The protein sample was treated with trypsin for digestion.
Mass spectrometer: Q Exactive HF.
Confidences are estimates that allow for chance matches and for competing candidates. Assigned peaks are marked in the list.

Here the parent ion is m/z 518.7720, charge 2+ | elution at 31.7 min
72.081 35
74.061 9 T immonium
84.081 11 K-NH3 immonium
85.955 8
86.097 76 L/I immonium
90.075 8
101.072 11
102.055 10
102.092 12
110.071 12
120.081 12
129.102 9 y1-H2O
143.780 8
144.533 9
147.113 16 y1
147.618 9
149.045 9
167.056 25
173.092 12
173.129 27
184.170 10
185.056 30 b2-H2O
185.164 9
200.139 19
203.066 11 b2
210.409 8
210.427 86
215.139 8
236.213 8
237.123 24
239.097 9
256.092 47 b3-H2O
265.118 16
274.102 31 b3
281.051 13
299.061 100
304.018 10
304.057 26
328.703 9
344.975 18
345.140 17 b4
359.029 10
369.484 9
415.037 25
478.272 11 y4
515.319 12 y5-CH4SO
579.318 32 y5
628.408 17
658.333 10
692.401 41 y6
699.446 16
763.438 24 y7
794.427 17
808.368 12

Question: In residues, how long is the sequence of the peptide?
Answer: Peptide length = 10 residues.

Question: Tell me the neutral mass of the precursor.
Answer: Result 1035.529 Da; calc: (m/z − 1.00728) × 2.

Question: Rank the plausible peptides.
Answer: DSAALTAM[Oxidation]LK
Estimated probability: 99%

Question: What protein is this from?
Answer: DJ-1 family protein (TGME49_214290, S8EW18), residues 153 to 162.

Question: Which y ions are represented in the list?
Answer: y1, y4, y5, y6 and y7.